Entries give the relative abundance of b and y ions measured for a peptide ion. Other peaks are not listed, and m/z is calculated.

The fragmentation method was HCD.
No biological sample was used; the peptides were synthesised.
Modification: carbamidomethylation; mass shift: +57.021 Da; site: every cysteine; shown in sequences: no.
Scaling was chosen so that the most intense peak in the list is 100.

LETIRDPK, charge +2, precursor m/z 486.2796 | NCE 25
147.113 3 = y1
243.134 3 = b2
244.166 95 = y2
344.182 1 = b3
359.193 1 = y3
364.701 1 = b6^2
365.216 1 = y6^2
413.227 1 = b7^2
429.738 1 = y7^2
515.294 1 = y4
613.367 1 = b5
628.378 1 = y5
728.394 100 = b6
825.446 1 = b7
858.468 1 = y7

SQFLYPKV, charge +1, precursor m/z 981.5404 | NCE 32
216.098 48 = b2
246.181 20 = y2
343.234 75 = y3
363.166 100 = b3
476.250 32 = b4
506.297 23 = y4
619.381 4 = y5
639.314 8 = b5
766.450 2 = y6

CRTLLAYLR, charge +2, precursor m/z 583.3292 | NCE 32
175.119 100 = y1
288.203 10 = y2
317.139 15 = b2
358.200 4 = b6^2
418.187 3 = b3
439.731 5 = b7^2
451.266 13 = y3
503.314 5 = y8^2
522.303 34 = y4
531.271 7 = b4
635.388 35 = y5
644.355 15 = b5
715.392 54 = b6
748.472 24 = y6
849.519 68 = y7
878.455 67 = b7
991.539 38 = b8

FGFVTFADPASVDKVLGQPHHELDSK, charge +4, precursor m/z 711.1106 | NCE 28
147.113 7 = y1
205.097 22 = b2
234.145 39 = y2
352.166 79 = b3
451.234 15 = b4
481.738 9 = y8^2
552.282 7 = b5
574.278 5 = y10^2
591.298 2 = y5
630.820 3 = y11^2
653.009 49 = y18^3
680.354 5 = y12^2
691.352 25 = y19^3
699.350 6 = b6
705.362 6 = b20^3
715.031 49 = y20^3
728.357 4 = y6
744.402 4 = y13^2
764.054 56 = y21^3
794.062 3 = b22^3
797.736 100 = y22^3
801.915 6 = y14^2
830.759 20 = y23^3
831.757 11 = b23^3
851.450 7 = y15^2
894.966 8 = y16^2
898.789 5 = y25^3
899.110 7 = b25^3
930.484 6 = y17^2
962.469 9 = y8
979.010 53 = y18^2
1036.524 18 = y19^2
1072.043 27 = y20^2
1145.577 8 = y21^2
1147.549 3 = y10
1196.101 3 = y22^2

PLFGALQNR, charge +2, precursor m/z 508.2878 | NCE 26
175.119 1 = y1
211.144 41 = b2
289.162 2 = y2
358.213 8 = b3
403.219 4 = y7^2
415.234 2 = b4
417.220 4 = y3
459.761 2 = y8^2
486.271 3 = b5
530.305 9 = y4
599.355 2 = b6
601.342 7 = y5
658.363 36 = y6
727.414 1 = b7
805.432 100 = y7
841.457 1 = b8
918.516 18 = y8

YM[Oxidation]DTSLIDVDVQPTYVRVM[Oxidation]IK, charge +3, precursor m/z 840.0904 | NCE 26
147.113 8 = y1
260.197 10 = y2
311.106 35 = b2
426.133 21 = b3
527.181 15 = b4
561.821 19 = y9^2
614.213 8 = b5
625.850 12 = y10^2
675.384 15 = y11^2
727.297 15 = b6
732.898 13 = y12^2
782.432 15 = y13^2
839.945 100 = y14^2
896.487 40 = y15^2
953.029 25 = y16^2
996.545 22 = y17^2
1047.069 21 = y18^2
1104.583 74 = y19^2
1122.634 50 = y9
1169.503 8 = b10

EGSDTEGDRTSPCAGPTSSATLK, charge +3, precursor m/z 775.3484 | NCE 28
147.113 14 = y1
187.071 8 = b2
260.197 13 = y2
274.103 39 = b3
361.245 12 = y3
389.130 8 = b4
402.727 53 = y8^2
431.237 13 = y9^2
432.282 7 = y4
490.178 6 = b5
519.314 8 = y5
568.229 11 = b11^2
595.298 100 = y12^2
606.346 23 = y6
696.770 13 = b13^2
707.393 11 = y7
732.289 16 = b14^2
804.446 59 = y8
853.412 46 = y17^2
861.468 87 = y9
917.934 22 = y18^2
932.505 51 = y10
968.457 17 = y19^2
1025.971 78 = y20^2
1092.535 14 = y11
1135.450 28 = b11
1189.588 24 = y12

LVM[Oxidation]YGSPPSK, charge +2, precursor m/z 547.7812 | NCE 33
147.113 27 = y1
213.160 47 = b2
234.145 7 = y2
258.145 3 = y5^2
331.198 12 = y3
360.195 37 = b3
428.250 100 = y4
441.705 43 = y8^2
491.239 22 = y9^2
515.282 18 = y5
572.304 55 = y6
667.312 11 = b6
735.367 76 = y7
764.365 6 = b7
882.403 65 = y8
948.450 5 = b9
981.471 6 = y9

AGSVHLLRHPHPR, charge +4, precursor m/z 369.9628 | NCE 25
129.066 4 = b2
136.589 1 = y2^2
175.119 2 = y1
205.119 1 = y3^2
216.098 1 = b3
253.645 13 = y4^2
272.172 8 = y2
322.175 1 = y5^2
342.542 1 = y8^3
388.228 28 = y9^3
400.225 2 = y6^2
409.231 2 = y3
421.251 7 = y10^3
450.262 24 = y11^3
452.225 1 = b5
456.767 11 = y7^2
469.269 100 = y12^3
486.280 1 = b9^2
506.283 6 = y4
513.309 21 = y8^2
565.309 1 = b6
581.839 22 = y9^2
631.373 3 = y10^2
643.342 2 = y5
834.494 1 = b8

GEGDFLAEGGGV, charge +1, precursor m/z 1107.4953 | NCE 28
118.086 1 = y1
175.108 6 = y2
187.071 10 = b2
232.129 5 = y3
244.093 9 = b3
289.151 26 = y4
359.120 29 = b4
418.193 27 = y5
489.230 100 = y6
506.188 30 = b5
602.314 46 = y7
619.272 51 = b6
690.309 82 = b7
749.383 17 = y8
819.352 69 = b8
876.373 25 = b9
921.431 7 = y10
933.395 21 = b10
990.416 18 = b11